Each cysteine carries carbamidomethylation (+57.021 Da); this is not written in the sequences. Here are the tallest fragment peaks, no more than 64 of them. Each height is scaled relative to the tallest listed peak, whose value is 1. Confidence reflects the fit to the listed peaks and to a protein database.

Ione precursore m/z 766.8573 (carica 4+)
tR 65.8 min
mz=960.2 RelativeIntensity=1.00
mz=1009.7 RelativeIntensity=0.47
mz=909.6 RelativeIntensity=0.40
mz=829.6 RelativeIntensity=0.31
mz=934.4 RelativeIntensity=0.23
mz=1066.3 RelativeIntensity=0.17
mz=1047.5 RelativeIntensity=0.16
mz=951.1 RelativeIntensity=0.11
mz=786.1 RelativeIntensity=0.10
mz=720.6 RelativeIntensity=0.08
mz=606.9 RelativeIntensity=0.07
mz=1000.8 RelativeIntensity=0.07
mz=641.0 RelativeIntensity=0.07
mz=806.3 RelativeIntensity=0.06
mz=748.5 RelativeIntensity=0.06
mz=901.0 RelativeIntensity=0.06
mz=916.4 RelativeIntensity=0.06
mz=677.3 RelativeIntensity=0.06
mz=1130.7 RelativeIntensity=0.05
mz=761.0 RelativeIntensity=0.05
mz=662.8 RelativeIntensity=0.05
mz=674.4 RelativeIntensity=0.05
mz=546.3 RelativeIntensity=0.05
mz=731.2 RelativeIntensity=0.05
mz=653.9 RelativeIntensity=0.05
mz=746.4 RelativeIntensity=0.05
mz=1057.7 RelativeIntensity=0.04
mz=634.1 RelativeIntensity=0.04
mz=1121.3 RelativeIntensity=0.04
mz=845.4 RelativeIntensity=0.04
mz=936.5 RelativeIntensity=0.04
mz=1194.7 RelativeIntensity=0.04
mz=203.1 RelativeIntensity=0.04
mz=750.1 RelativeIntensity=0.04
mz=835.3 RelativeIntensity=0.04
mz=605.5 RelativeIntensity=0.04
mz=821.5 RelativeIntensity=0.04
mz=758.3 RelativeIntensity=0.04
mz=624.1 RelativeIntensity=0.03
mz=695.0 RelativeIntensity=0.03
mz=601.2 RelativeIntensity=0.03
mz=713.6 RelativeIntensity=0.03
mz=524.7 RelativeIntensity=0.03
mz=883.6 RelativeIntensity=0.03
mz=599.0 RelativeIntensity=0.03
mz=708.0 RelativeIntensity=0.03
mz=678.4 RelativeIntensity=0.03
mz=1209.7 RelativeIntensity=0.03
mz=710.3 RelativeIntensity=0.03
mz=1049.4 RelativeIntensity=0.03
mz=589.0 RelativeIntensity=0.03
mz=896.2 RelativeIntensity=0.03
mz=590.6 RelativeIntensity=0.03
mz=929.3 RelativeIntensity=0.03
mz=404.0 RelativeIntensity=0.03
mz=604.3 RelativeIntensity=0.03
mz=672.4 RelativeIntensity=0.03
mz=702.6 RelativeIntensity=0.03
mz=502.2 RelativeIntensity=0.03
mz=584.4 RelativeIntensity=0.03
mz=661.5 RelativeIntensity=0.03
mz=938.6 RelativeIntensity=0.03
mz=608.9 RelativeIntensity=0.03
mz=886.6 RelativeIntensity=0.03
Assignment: MAVDEMEQLVTCSMDDTVRYTSLNKK
Estimated probability: 99%
Elemental formula: C126H210N34O46S4; Calculated mass: 3063.4021 Da; Mass error: -0.7 ppm; Intensity explained: 66%; Bond coverage: 12 of 25; Species: Pogona vitticeps; Order not shown by the fragments: M1-A2, V3-E5, T17-K26
Fragment ions: 960.2 is y16++, 1009.7 is y8+ or y17++, 909.6 is y15++, 829.6 is y14++, 934.4 is b8+, 1066.3 is y18++, 1047.5 is b9+, 951.1 is y16-H2O++, 786.1 is y13++, 720.6 is y12++, 806.3 is b7+, 916.4 is b8-H2O+, 677.3 is b6+, 546.3 is b5+, 1194.7 is y20++, 203.1 is b2+, 678.4 is b6+ isotope, 1209.7 is y10+, 672.4 is y6-H2O+

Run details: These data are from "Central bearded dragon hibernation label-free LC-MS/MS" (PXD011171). The sample material stems from Pogona vitticeps. Proteolysis was carried out with trypsin. Acquired on Orbitrap Fusion Lumos. Fragment masses are of low resolution, good to about 0.5 m/z.